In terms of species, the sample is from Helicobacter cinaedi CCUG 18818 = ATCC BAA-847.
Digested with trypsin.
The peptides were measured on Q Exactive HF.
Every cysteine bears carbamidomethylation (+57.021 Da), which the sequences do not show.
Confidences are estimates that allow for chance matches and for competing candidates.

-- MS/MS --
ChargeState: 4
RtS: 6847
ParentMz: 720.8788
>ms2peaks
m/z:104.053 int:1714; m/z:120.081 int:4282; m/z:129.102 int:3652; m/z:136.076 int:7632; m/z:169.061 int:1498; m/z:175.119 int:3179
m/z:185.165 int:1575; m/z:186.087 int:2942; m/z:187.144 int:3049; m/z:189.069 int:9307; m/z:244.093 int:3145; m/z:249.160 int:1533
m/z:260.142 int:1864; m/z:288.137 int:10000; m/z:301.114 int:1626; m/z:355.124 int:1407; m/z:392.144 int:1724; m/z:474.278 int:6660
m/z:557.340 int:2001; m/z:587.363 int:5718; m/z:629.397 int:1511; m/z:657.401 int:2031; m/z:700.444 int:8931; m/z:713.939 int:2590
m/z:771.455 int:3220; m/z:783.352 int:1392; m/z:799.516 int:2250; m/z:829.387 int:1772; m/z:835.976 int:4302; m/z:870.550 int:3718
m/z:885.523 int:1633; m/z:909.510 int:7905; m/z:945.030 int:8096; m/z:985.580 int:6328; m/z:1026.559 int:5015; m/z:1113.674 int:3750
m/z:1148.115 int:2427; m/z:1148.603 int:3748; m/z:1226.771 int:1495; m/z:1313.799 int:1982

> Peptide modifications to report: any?
None.

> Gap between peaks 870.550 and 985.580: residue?
The observed gap, 115.030, agrees with the residue mass of aspartate (D), 115.027.

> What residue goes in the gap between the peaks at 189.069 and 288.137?
gap=99.068; residue=valine (V); residue mass=99.068

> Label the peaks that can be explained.
104.05: Imm-M; 120.08: Imm-F; 136.08: Imm-Y; 175.12: y1; 186.09: internal-GQ; 189.07: b2; 244.09: internal-QD; 260.14: a3; 288.14: b3; 301.11: internal-GQD; 392.14: internal-FED; 474.28: y4; 557.34: y10 2+; 587.36: y5; 657.40: y12 2+; 700.44: y6; 713.94: y13 2+; 771.46: y14 2+; 799.52: y7; 829.39: b8; 835.98: y15 2+; 870.55: y8; 909.51: y16 2+; 945.03: y17 2+; 985.58: y9; 1026.56: y18 2+; 1113.67: y10; 1313.80: y12

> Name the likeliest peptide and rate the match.
MGVLGQDQYAFEDLSLKDAVLLGNKR
Est. probability: 99%

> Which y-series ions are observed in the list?
y1, y4, y5, y6, y7, y8, y9, y10, y12, y13, y14, y15, y16, y17 and y18.

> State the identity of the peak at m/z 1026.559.
The m/z 1026.559 peak is y18 2+, meaning the last 18 residues (YAFEDLSLKDAVLLGNKR), charge 2+.

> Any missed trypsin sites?
2 altogether: after K17 and K25.